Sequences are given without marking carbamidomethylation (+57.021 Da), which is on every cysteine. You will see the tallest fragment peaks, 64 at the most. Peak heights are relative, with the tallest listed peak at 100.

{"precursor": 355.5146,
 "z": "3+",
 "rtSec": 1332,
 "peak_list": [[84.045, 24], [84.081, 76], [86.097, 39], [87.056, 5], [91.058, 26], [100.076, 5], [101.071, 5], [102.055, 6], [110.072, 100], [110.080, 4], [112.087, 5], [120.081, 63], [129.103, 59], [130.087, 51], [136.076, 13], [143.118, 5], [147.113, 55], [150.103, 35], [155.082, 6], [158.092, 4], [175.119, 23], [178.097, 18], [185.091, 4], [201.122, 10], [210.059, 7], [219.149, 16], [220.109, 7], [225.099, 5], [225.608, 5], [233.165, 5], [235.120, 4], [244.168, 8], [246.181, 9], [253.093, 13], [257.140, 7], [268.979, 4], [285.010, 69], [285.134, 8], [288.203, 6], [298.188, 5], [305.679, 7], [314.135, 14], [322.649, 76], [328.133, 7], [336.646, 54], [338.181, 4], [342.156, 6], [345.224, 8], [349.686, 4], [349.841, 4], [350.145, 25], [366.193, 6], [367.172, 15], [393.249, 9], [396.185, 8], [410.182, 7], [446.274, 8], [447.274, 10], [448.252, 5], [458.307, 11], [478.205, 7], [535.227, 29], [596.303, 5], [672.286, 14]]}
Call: LSCSSHFVK (75%)
Measured neutral mass: 1063.522 Da
Fragment matches:
147.113	y1
246.181	y2
393.249	y3
201.122	b2
535.227	b5
672.286	b6
336.646	b6^2
410.182	b7^2
129.103	y1-H2O
130.087	y1-NH3
257.140	y4-NH3^2
349.841	parent-NH3^3
84.081	Imm-K-NH3
86.097	Imm-L/I
110.072	Imm-H
120.081	Imm-F

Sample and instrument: The study's record names Caenorhabditis elegans and Homo sapiens. Digested with trypsin. Fragmentation: HCD; instrument: Q Exactive HF.